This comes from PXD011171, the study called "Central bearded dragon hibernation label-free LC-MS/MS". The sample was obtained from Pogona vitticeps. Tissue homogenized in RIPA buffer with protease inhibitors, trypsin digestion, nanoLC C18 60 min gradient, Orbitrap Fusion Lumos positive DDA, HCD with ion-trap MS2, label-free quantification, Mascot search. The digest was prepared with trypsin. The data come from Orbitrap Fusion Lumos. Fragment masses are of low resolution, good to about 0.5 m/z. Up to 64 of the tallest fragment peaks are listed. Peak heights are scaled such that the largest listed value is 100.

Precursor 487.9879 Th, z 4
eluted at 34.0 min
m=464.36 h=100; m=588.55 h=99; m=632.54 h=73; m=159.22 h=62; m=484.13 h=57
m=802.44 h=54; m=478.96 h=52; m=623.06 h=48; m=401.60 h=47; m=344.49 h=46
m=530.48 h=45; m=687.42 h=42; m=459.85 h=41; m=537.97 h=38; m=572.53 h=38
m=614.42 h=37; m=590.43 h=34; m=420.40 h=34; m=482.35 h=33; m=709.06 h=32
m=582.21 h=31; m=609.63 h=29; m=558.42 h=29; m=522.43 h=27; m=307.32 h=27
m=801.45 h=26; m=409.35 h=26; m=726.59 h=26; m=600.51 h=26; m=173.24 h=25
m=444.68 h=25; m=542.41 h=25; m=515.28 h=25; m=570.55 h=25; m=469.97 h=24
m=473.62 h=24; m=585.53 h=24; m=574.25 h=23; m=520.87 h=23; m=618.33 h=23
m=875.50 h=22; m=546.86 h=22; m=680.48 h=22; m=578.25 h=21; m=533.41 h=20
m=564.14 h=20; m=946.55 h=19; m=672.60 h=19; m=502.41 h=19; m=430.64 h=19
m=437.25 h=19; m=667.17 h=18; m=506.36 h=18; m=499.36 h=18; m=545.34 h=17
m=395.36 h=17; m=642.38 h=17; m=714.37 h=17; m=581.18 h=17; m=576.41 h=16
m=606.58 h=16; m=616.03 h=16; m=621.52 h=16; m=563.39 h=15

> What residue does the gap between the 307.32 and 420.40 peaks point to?
The gap amounts to 113.08; the matching residue is leucine or isoleucine (L/I) at residue mass 113.08.

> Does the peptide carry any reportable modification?
Affirmative: carbamidomethylation on C18.

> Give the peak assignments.
307.32 [y2 +C[Carbamidomethyl]K], 420.40 [y3 +L], 533.41 [y4 +L], 590.43 [y5 +G], 687.42 [y6 +P], 344.49 [y6^2+], 875.50 [y8 +ST], 946.55 [y9 +A], 542.41 [y10^2+ +H], 726.59 [y14^2+], 530.48 [y15^3+ +H], 588.55 [y17^3+ +SS], 642.38 [b7], 502.41 [b10^2+ +SHH], 537.97 [b11^2+ +A], 680.48 [b14^2+ +STP], 709.06 [b15^2+ +G], 623.06 [b13-18^2+], 159.22 [a2], 572.53 [b12-18^2+ or y5-18]

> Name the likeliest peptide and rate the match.
SVSSHGSSHHASTPGLLC[Carbamidomethyl]K [near certain, 99%]

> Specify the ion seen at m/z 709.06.
m/z 709.06 = b15^2+; the first 15 residues (SVSSHGSSHHASTPG), charge 2+.